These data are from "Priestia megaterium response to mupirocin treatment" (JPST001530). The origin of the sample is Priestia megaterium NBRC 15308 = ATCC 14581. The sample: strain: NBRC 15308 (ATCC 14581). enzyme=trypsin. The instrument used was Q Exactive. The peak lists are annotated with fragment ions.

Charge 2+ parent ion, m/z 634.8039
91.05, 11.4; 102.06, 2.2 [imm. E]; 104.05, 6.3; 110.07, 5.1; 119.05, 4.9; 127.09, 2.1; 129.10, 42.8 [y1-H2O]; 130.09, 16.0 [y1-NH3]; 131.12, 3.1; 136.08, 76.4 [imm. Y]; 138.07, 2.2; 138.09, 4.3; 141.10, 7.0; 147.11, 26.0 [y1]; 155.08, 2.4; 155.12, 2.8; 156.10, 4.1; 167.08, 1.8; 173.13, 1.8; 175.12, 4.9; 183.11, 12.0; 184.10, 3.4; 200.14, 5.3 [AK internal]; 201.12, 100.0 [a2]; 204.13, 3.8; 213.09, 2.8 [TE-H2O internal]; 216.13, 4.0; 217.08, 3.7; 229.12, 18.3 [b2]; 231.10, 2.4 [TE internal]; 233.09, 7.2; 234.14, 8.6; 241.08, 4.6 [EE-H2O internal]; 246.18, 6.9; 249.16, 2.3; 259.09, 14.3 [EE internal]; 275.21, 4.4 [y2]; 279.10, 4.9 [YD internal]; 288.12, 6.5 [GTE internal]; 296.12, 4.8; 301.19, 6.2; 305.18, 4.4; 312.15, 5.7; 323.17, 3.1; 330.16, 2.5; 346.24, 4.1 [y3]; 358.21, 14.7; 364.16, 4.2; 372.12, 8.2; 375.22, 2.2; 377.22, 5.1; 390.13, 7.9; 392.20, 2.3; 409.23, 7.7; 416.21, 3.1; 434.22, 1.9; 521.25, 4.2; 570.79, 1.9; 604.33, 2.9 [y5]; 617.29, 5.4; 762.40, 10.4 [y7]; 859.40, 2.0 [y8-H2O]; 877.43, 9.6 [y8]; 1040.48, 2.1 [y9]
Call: DLYDGTEEAKK
Probability: 99%
Theoretical neutral mass: 1267.5932 Da
Mass error: +0.0 ppm
From protein: Malonyl CoA-acyl carrier protein transacylase (fabD, A0A0B6AIH1)
Position in protein: 21-31
Protein's organism: Priestia megaterium